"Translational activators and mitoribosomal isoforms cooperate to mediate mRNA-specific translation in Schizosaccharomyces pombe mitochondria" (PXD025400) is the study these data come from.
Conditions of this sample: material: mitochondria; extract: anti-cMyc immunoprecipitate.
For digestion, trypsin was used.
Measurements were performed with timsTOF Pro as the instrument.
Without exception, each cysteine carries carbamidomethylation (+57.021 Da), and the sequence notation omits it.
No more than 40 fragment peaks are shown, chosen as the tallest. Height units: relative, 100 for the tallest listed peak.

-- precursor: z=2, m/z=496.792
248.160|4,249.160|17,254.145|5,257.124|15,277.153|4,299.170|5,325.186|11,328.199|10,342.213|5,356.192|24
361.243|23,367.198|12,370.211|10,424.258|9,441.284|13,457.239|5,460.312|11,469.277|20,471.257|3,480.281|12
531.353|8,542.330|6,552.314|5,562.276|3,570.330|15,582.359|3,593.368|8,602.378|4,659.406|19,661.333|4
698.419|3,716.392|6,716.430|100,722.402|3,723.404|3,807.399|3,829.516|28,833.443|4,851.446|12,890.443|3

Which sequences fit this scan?
- YLGGAAVITK (99%)

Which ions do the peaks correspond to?
y2 (248.160); a2 (249.160); GGAA internal (257.124); b2 (277.153); LGGA internal (299.170); y3 (361.243); y4 (460.312); y5 (531.353); y6 (602.378); y7 (659.406); y8-H2O (698.419); y8 (716.430); y9 (829.516)
Likely also present: AAEELLYGK/2 at m/z 497.26, with y3 (367.198); y4 (480.281); y5 (593.368); y6 (722.402); y7 (851.446)